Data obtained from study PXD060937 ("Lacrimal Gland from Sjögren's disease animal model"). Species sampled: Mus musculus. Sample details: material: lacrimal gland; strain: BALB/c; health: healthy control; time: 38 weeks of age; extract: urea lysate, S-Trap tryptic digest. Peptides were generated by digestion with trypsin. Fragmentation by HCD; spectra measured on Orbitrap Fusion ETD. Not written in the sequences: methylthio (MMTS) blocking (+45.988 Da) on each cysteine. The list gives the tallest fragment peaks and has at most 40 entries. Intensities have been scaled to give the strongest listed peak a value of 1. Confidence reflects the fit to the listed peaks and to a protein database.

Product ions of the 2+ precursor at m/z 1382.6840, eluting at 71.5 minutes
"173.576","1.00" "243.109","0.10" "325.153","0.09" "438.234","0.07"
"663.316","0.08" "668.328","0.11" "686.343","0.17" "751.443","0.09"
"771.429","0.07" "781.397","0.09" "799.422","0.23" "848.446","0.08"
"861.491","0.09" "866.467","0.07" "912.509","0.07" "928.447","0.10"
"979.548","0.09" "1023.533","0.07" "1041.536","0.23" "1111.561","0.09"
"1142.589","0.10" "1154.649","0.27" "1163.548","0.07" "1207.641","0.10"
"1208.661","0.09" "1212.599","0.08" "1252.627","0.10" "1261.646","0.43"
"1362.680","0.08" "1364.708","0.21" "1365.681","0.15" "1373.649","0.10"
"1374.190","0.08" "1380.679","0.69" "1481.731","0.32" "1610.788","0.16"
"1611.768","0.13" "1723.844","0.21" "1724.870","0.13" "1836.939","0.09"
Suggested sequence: NQPGSTLTEILETPATEQQELEHAK, probability 90%
Modifications: none | Formula: C117H190N32O45 | Calculated mass: 2763.3563 Da | Precursor mass error: -1.0 ppm | Share of listed intensity explained: 44% | Bond coverage: 8 of 24 | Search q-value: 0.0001 | From protein: IQ motif containing GTPase activating protein 2 (Iqgap2, B9EKK3) | Neutral mass: 2763.353 Da
Fragment matches: 1111.56 is y9; 1212.60 is y10; 1380.68 is y12; 1610.79 is y14; 1723.84 is y15; 1836.94 is y16; 1261.65 is y23²⁺; 243.11 is b2; 928.45 is b9; 1041.54 is b10; 1481.73 is b14; 1362.68 is y12-H2O; 1252.63 is y23-H2O²⁺; 781.40 is b8-H2O; 1023.53 is b10-H2O; 1374.19 is precursor-NH3²⁺